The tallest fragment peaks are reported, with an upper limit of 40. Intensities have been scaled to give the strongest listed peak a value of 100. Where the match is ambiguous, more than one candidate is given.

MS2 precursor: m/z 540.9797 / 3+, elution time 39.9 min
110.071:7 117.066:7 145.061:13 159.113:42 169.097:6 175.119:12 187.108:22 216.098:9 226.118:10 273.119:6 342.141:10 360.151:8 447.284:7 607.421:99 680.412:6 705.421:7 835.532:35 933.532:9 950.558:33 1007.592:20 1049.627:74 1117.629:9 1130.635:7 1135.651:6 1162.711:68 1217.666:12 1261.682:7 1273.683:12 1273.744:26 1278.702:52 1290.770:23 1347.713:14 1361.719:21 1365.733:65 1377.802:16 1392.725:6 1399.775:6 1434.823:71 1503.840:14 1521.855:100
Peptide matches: {"VSGSQIVDIDK[+304.2071]R": "almost certain, 99%"}
Formula: C63[13C]7H122N18[15N]2O23; Mass error: +0.3 ppm; Intensity explained: 73%; Backbone bonds with an ion: 10 of 11; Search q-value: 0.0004; Neutral mass: 1619.917 Da
Peaks accounted for:
  117.066 int. SG-CO
  145.061 int. SG
  159.113 a(2)
  169.097 b(2)-H2O
  175.119 y(1)
  187.108 b(2)
  216.098 int. SQ
  226.118 b(3)-H2O
  273.119 int. GSQ
  360.151 int. SGSQ
  607.421 y(2)
  705.421 y(3)-NH3
  835.532 y(4)
  933.532 y(5)-NH3
  950.558 y(5)
  1049.627 y(6)
  1162.711 y(7)
  1273.744 y(8)-NH3
  1290.770 y(8)
  1377.802 y(9)
  1434.823 y(10)
  1503.840 y(11)-H2O
  1521.855 y(11)

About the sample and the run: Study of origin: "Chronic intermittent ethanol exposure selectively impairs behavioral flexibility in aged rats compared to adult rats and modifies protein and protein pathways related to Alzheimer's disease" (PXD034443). Origin (species): Rattus norvegicus. Sample details: material: hippocampus; time: young adult (8 weeks old at start); tmt mix: ethanol gavage and water gavage rats; fraction: 18. Cleavage enzyme: trypsin. The measurements were made on Q Exactive HF.